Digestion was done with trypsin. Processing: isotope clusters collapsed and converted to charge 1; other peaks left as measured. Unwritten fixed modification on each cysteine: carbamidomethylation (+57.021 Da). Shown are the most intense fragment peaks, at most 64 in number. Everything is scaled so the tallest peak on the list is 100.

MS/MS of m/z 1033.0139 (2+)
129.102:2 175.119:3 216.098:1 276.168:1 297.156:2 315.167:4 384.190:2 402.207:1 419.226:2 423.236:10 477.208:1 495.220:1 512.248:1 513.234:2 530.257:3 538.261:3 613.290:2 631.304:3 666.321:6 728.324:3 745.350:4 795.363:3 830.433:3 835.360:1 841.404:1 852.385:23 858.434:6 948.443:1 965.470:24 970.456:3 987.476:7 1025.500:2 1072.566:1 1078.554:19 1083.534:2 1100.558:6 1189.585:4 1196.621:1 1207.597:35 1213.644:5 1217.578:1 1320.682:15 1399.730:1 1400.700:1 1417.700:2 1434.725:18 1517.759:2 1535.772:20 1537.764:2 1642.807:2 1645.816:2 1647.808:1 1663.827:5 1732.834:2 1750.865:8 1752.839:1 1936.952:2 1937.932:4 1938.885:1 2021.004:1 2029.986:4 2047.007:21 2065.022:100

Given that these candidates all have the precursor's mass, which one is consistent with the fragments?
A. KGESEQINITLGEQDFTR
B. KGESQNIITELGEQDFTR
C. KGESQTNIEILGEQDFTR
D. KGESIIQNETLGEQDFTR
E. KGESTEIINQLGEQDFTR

Best fit: C
Matching the b and y ions to the spectrum gives 16 for A, 18 for B, 24 for C, 16 for D and 16 for E.

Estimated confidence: 0.99
Peak labels:
175.119: y1
216.098: int SQ
276.168: y2
297.156: b3-H2O
315.167: b3
384.190: b4-H2O
423.236: y3
512.248: b5-H2O
513.234: b5-NH3
530.257: b5
538.261: y4
613.290: b6-H2O
631.304: b6
666.321: y5
728.324: b7-NH3
745.350: b7
795.363: y6
830.433: a8
835.360: y7-NH3
841.404: b8-NH3
852.385: y7
858.434: b8
948.443: y8-NH3
965.470: y8
970.456: b9-NH3
987.476: b9
1072.566: a10
1078.554: y9
1083.534: b10-NH3
1100.558: b10
1189.585: y10-H2O
1196.621: b11-NH3
1207.597: y10
1213.644: b11
1320.682: y11
1417.700: y12-NH3
1434.725: y12
1517.759: y13-H2O
1535.772: y13
1642.807: b15
1645.816: y14-H2O
1663.827: y14
1750.865: y15
2065.022: precursor